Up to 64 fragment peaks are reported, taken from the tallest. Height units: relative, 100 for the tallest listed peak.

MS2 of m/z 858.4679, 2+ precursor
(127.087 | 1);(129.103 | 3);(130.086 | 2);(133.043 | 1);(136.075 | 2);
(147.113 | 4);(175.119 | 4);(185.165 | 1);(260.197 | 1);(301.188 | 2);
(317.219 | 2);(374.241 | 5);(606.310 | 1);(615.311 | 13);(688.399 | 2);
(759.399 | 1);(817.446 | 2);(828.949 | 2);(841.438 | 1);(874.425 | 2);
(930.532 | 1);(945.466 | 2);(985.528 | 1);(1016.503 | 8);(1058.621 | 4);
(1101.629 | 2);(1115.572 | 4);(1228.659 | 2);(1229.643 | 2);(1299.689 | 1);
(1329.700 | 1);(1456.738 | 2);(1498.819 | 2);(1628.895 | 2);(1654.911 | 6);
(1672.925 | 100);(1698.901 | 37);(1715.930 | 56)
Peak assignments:
| m/z | ion |
|---|---|
| 147.113 | y1 +K |
| 260.197 | y2 +I |
| 317.219 | y3 +G |
| 374.241 | y4 +G |
| 688.399 | y7 +NSL |
| 817.446 | y8 +E |
| 930.532 | y9 +L |
| 1101.629 | y10 +K[+43.0058] |
| 615.311 | b5 |
| 1456.738 | b13 |
| 129.103 | y1-H2O |
| 130.086 | y1-NH3 |
| 606.310 | b10-H2O(2+) |
| 1715.930 | parent |
Shortlist:
1) TRELDK[+43.0058]LENSLGGIK 30%
2) [+43.0058]-TRELDKLENSLGGIK 5%
The fragments leave the site open.
Neutral mass: 1714.921 Da

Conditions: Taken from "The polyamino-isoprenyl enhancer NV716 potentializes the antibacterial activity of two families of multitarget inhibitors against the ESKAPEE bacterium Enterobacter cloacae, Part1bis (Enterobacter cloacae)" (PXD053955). Biological source: Enterobacter cloacae. Sample details: strain: ATCC 23355; material: cell lysate; extract: streptavidin enrichment of click-labelled proteins. Digestion was done with trypsin. MS/MS acquired on Q Exactive Plus. The software merged each recognised isotope cluster into one peak at charge 1.